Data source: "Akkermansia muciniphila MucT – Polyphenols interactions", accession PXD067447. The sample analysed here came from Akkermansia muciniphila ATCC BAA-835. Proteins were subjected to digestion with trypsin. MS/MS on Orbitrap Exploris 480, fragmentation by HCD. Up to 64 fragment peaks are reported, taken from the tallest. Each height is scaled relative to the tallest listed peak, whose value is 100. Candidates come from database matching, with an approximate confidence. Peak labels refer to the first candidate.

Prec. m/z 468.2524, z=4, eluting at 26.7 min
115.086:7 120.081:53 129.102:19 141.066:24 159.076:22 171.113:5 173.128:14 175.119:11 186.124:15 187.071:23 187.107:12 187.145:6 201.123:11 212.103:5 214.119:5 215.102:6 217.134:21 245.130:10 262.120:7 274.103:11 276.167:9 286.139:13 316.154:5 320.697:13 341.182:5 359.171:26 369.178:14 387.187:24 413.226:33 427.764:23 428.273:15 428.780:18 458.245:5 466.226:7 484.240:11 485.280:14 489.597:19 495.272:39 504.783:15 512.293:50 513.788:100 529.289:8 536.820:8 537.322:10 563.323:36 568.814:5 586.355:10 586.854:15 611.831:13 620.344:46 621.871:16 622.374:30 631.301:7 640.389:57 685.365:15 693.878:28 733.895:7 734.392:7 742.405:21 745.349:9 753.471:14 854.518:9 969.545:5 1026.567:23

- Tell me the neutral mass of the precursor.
  That works out to 1868.980 Da: (m/z − 1.00728) × 4.

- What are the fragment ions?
  y1 at 175.119, y2 at 276.167, y3 at 413.226, y4 at 512.293, y5 at 640.389, y5²⁺ at 320.697, y6 at 753.471, y7 at 854.518, y7²⁺ at 427.764, y8 at 969.545, y8²⁺ at 485.280, y9 at 1026.567, y9²⁺ at 513.788, y10²⁺ at 563.323, y11²⁺ at 620.344, y12²⁺ at 693.878, y13²⁺ at 742.405, y13³⁺ at 495.272, b2 at 187.071, b3 at 286.139, b4 at 387.187, b5 at 484.240, b7 at 745.349, y5-H2O at 622.374, y9-H2O²⁺ at 504.783, y11-NH3²⁺ at 611.831, y12-NH3²⁺ at 685.365, y13-NH3²⁺ at 733.895, b4-H2O at 369.178, b5-H2O at 466.226, a2 at 159.076, internal-VT-CO at 173.128, internal-NV-CO at 186.124, internal-DV-CO at 187.107, internal-VT at 201.123, internal-NV at 214.119, internal-DV at 215.102, internal-PF-CO at 217.134, internal-PF at 245.130, internal-FN at 262.120, internal-GDT at 274.103, internal-PFN at 359.171, imm F at 120.081, y13-NH3²⁺ iso1 at 734.392

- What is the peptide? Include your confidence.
  ADVTPFNVGDTIKVHTR (99%)

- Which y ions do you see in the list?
  y1, y2, y3, y4, y5, y6, y7, y8, y9, y10, y11, y12 and y13.

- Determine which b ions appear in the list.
  b2, b3, b4, b5 and b7.

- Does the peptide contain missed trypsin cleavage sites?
  Yes, 1: after K13.